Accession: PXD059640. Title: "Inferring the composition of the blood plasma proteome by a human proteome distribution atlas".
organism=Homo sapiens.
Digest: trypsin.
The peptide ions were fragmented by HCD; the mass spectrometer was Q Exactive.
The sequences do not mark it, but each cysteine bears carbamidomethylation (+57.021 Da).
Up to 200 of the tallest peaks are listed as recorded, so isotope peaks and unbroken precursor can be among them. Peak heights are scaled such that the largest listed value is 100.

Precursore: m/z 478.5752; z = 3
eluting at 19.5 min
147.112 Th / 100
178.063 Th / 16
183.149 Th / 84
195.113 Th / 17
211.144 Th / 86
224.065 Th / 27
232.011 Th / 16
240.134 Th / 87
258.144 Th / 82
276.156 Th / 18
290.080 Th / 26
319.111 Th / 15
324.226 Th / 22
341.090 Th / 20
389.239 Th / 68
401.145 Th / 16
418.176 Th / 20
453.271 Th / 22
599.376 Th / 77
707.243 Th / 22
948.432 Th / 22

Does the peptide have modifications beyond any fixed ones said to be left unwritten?
The answer is no.

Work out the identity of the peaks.
147.112 -> y1, 183.149 -> int PL-CO, 211.144 -> int PL, 240.134 -> b2-H2O, 258.144 -> b2, 276.156 -> y2, 290.080 -> int EC, 324.226 -> int PLL, 389.239 -> y3, 401.145 -> b3-NH3, 418.176 -> b3, 453.271 -> int PLLE, 599.376 -> y5, 707.243 -> b5

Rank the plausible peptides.
* KECCEKPLLEK (prob. 99%)